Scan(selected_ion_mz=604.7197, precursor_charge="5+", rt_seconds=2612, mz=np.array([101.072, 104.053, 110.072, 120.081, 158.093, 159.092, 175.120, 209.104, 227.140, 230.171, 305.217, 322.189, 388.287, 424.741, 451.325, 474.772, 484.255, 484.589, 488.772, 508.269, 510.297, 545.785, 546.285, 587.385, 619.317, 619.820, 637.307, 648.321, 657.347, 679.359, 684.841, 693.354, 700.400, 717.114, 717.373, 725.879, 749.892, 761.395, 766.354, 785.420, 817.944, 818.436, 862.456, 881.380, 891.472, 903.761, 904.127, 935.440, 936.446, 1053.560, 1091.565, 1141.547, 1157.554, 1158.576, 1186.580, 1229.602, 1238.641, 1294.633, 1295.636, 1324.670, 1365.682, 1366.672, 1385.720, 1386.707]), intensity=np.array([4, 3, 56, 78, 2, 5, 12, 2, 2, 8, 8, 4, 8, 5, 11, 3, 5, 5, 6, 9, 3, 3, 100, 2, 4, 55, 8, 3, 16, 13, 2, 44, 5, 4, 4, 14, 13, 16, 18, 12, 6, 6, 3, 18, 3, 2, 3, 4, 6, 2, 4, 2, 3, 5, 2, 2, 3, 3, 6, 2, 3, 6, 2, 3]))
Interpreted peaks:
* 175.120 = y(1)
* 322.189 = y(2)
* 508.269 = y(3)
* 637.307 = y(4)
* 766.354 = y(5)
* 881.380 = y(6)
* 657.347 = y(7)^2
* 725.879 = y(8)^2
* 484.255 = y(8)^3
* 761.395 = y(9)^2
* 817.944 = y(10)^2
* 891.472 = y(11)^2
* 424.741 = b(4)^2
* 488.772 = b(5)^2
* 1091.565 = b(6)
* 546.285 = b(6)^2
* 1238.641 = b(7)
* 619.820 = b(7)^2
* 693.354 = b(8)^2
* 749.892 = b(9)^2
* 785.420 = b(10)^2
* 158.093 = y(1)-NH3
* 684.841 = b(8)-NH3^2
* 209.104 = internal AH
* 101.072 = imm Q
* 104.053 = imm M
* 110.072 = imm H
* 120.081 = imm F
* 159.092 = imm W
* 305.217 = tag ion
* 484.589 = y(8)^3 M+1
Leading candidate: (tmtpro)-RQQMQDFFLAHK(tmtpro)DEEWFR
Reliability: confident
PTMs: a TMTpro tag on the N-terminus and a TMTpro tag on K12 | Calculated monoisotopic mass: 3018.5420 Da | Cleavages seen: 14 of 17 | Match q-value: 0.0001 | Protein match: Serrate RNA effector molecule homolog (Srrt, Q99MR6) | Position in protein: 181-198 | Neutral mass: 3018.562 Da | Residues whose order the peaks leave open: R1-M4

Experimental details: Derived from Mus musculus. Conditions of this sample: material: medial prefrontal cortex. For digestion, trypsin was used. The spectra were recorded on Orbitrap Fusion Lumos.